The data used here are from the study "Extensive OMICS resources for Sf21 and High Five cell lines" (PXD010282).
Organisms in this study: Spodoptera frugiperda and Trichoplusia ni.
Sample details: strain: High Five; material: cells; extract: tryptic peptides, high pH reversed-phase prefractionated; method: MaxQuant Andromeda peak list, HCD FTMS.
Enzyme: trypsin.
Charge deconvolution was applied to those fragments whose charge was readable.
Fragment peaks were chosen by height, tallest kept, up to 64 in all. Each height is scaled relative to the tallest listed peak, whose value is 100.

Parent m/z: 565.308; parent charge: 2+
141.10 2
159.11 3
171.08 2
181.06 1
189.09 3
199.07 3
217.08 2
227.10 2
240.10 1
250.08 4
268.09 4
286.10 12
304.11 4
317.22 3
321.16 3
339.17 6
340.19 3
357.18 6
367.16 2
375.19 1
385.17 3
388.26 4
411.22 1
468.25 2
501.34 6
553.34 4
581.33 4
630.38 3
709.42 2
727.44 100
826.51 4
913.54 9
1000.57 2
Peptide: ESSVPELAGLK (0.99)
Cleavages seen: 8 of 10 | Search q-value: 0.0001 | Organism: Trichoplusia ni | Precursor neutral mass: 1128.601 Da | Residues whose order the peaks leave open: G9-K11
Peaks accounted for: a2 = 189.09, b2-H2O = 199.07, b2 = 217.08, int PE = 227.10, b3-H2O = 286.10, b3 = 304.11, y3 = 317.22, int PEL = 340.19, b4-H2O = 385.17, y4 = 388.26, int PELA = 411.22, int PELAG = 468.25, y5 = 501.34, int PELAGL = 581.33, y6 = 630.38, y7-H2O = 709.42, y7 = 727.44, y8 = 826.51, y9 = 913.54, y10 = 1000.57